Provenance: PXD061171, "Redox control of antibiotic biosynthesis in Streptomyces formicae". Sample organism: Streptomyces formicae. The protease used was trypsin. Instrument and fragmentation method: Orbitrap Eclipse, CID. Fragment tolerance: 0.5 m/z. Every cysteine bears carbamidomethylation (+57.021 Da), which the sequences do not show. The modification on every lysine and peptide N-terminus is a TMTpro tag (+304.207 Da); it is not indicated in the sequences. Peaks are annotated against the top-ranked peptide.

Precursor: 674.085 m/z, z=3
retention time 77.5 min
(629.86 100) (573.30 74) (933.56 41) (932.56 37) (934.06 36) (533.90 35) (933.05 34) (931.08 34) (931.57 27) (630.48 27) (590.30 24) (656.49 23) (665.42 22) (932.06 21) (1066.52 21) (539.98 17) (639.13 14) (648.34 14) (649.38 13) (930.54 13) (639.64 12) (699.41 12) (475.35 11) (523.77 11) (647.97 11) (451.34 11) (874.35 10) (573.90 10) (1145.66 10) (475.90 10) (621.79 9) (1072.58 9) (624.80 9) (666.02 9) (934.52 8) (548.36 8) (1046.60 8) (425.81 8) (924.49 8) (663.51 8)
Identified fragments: b(2)++ 425.81, b(3)++ 475.35, b(4)++ 539.98, b(10)++ 874.35, y(8)-H2O+ 924.49, b(3)-H2O+ 931.57, b(3)-NH3+ 932.56
Peptide call: KLVEQLEAVQVR
Match confidence: 90%
Explained intensity: 15% | Backbone bonds with an ion: 4 of 11 | Measured neutral mass: 2019.233 Da